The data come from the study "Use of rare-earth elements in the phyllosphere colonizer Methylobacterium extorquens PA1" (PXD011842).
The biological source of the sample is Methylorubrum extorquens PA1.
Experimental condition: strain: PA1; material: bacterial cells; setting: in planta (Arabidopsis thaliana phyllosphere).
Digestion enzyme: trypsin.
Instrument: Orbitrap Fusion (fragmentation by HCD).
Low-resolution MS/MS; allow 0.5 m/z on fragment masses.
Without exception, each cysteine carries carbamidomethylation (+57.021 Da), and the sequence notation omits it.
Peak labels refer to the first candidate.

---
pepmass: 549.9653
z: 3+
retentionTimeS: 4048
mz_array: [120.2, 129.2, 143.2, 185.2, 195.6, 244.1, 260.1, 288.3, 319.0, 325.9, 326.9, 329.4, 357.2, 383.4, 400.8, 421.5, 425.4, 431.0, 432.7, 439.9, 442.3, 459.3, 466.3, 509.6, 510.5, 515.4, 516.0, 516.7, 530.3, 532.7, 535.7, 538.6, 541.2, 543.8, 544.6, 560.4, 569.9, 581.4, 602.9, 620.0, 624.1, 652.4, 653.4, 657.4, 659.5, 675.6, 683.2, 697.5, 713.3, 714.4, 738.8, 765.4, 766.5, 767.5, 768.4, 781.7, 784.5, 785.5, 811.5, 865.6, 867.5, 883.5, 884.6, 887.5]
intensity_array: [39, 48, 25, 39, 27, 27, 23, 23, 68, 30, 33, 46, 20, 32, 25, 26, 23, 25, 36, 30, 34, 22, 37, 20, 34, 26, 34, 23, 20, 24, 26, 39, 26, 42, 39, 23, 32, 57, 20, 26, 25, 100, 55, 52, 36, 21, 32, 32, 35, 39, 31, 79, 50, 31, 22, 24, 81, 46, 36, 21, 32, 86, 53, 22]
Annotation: 129.2 is a(1)+; 357.2 is b(6)++; 432.7 is y(7)++; 442.3 is b(3)+ or b(8)++; 459.3 is y(8)-H2O++; 466.3 is y(3)+; 581.4 is y(4)+; 652.4 is y(5)+; 653.4 is y(5)+ iso1; 765.4 is y(6)+; 766.5 is y(6)+ iso1; 784.5 is b(7)+; 785.5 is b(7)+ iso1; 883.5 is b(8)+; 884.6 is b(8)+ iso1
Candidate peptides:
1. (+43.01)-LREEAAAVLADYKR | 45%